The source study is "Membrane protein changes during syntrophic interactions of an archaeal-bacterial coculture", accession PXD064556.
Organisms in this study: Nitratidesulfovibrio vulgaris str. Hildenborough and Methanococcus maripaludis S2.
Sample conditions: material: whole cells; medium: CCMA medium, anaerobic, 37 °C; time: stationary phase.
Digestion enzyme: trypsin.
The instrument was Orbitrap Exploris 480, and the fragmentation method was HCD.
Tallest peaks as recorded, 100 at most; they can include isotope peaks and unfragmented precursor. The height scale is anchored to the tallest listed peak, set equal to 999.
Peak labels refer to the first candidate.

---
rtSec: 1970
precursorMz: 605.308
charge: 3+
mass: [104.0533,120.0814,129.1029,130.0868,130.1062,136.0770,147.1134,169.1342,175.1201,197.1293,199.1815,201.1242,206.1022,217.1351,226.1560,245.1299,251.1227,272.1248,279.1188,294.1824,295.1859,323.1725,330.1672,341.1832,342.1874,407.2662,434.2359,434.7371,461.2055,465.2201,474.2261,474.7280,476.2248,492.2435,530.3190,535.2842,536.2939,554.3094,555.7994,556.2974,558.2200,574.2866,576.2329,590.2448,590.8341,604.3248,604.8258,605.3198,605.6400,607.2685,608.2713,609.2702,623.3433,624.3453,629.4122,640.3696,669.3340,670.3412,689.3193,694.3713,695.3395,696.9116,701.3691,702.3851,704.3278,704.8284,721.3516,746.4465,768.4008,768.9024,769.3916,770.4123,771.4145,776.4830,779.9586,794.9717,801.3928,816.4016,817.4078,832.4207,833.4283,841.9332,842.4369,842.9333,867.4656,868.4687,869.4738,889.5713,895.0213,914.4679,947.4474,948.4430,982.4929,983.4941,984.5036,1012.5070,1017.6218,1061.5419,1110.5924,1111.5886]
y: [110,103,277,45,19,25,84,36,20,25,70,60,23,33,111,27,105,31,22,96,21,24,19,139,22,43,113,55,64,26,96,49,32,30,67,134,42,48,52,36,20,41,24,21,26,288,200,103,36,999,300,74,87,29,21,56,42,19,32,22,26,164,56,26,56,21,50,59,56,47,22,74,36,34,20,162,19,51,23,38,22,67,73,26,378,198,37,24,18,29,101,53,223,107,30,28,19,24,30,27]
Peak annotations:
ion	m/z
y(1)	147.1134
y(2)	294.1824
y(3)	407.2662
y(5)	623.3433
y(6)	770.4123
y(7)	867.4656
y(7)^2	434.2359
y(8)	982.4929
y(9)	1110.5924
y(9)^2	555.7994
y(13)^2	768.4008
y(14)^2	841.9332
b(2)	279.1188
b(4)	492.2435
b(5)	607.2685
b(6)	704.3278
b(7)	832.4207
b(8)	947.4474
b(8)^2	474.2261
y(1)-H2O	129.1029
y(1)-NH3	130.0868
b(5)-NH3	590.2448
b(8)-H2O^2	465.2201
a(2)	251.1227
PF-CO internal	217.1351
PK internal	226.1560
PF internal	245.1299
SEI internal	330.1672
DPK internal	341.1832
PFSE internal	461.2055
FGRD internal	476.2248
PFSEI internal	574.2866
imm(M)	104.0533
imm(F)	120.0814
y(1)-H2O isotope	130.1062
y(2) isotope	295.1859
DPK internal isotope	342.1874
y(7)^2 isotope	434.7371
b(8)^2 isotope	474.7280
y(9)^2 isotope	556.2974
b(5) isotope	608.2713
b(5) 2nd isotope	609.2702
y(5) isotope	624.3453
y(13)^2 isotope	768.9024
y(6) isotope	771.4145
b(7) isotope	833.4283
y(14)^2 isotope	842.4369
y(14)^2 2nd isotope	842.9333
y(7) isotope	868.4687
y(7) 2nd isotope	869.4738
b(8) isotope	948.4430
y(8) isotope	983.4941
y(8) 2nd isotope	984.5036
y(9) isotope	1111.5886
ID: MFGRDPKDPFSEIFK - firm
Modified residues: none
Bond coverage: 12 of 14
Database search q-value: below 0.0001
Source protein: Heat shock protein Hsp20 (hsp20, Q6LZE5)
Location: 1-15
Species: Methanococcus maripaludis
Precursor neutral mass: 1812.902 Da